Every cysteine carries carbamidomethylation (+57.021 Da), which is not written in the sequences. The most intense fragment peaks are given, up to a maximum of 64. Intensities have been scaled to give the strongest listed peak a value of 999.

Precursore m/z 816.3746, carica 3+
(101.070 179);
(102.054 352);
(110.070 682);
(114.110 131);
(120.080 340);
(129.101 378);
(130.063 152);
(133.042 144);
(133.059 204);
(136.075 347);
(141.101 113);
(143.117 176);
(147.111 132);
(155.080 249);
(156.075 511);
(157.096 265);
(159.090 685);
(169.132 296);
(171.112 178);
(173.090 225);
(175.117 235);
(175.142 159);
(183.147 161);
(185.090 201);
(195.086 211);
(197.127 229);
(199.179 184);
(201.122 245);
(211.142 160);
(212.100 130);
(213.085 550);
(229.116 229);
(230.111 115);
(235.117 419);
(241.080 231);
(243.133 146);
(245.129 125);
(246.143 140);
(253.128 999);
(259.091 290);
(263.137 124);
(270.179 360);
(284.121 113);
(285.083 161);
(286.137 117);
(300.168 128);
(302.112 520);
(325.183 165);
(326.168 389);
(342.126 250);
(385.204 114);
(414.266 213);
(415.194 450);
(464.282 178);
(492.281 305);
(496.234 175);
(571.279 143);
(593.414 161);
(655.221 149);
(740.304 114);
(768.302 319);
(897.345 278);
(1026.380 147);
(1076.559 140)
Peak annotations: 102.054 Imm-E; 110.070 Imm-H; 133.042 Imm-C(cam); 156.075 y1; 195.086 b2; 212.100 int(TAG-H2O); 230.111 int(TAG); 235.117 y2-H2O; 253.128 y2; 325.183 y6-H2O^2; 326.168 int(LPD); 655.221 b6; 740.304 a7; 768.302 b7; 897.345 b8; 1026.380 b9
Suggested sequence: GHNECGIEEEATAGLPDLSTIPH - strong, 85% or none of these - very weak, 15%
Mass error: -2.1 ppm
Intensity explained: 32%
Taxon: Clonorchis sinensis

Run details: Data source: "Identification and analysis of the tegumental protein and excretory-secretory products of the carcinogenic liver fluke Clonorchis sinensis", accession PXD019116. Species in the dataset: Rattus norvegicus and Clonorchis sinensis. Proteome characterisation of adult Clonorchis sinensis liver flukes, a carcinogenic parasite, to find excretory-secretory products, tegument proteins and outer surface proteins. Three fractions were each analysed once: 6-h culture supernatant, sequentially extracted tegument, and surface-biotinylated proteins purified by streptavidin. Proteins in urea lysis buffer were acetone precipitated, reduced, alkylated and trypsin digested, then desalted on Strata X SPE. NanoLC (EASY-nLC 1000, C18) coupled to an LTQ Orbitrap Elite, data-dependent top-20 HCD. Sample conditions: time: adult stage. Enzymatic digestion was performed using trypsin. MS used: LTQ Orbitrap Elite.